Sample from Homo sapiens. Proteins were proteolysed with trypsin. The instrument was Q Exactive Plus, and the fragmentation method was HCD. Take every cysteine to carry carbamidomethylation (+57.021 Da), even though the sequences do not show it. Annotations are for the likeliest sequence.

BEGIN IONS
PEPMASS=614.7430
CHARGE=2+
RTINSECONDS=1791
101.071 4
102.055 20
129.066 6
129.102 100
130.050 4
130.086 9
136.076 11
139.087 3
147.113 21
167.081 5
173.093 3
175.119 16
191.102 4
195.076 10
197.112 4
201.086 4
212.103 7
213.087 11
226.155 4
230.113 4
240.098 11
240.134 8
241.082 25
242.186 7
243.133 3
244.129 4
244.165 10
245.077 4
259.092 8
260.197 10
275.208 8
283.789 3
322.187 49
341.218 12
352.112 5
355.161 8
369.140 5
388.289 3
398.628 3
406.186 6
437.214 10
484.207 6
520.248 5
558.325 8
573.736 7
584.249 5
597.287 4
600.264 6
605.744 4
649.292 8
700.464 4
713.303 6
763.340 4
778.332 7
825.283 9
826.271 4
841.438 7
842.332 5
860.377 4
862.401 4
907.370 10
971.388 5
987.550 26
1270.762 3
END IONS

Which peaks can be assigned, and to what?
175.119 = y1, 322.187 = y2, 437.214 = y3, 584.249 = y4, 842.332 = y6, 520.248 = y4-CH4SO, 649.292 = y5-CH4SO, 778.332 = y6-CH4SO, 240.098 = b2-H2O, 241.082 = b2-NH3, 369.140 = b3-H2O, 101.071 = a1, 230.113 = a2, 102.055 = imm E

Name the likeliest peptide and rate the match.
{"QEEEEM[Oxidation]DFR": "firm"}

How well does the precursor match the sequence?
Computed m/z 614.7430, giving +0.1 ppm error.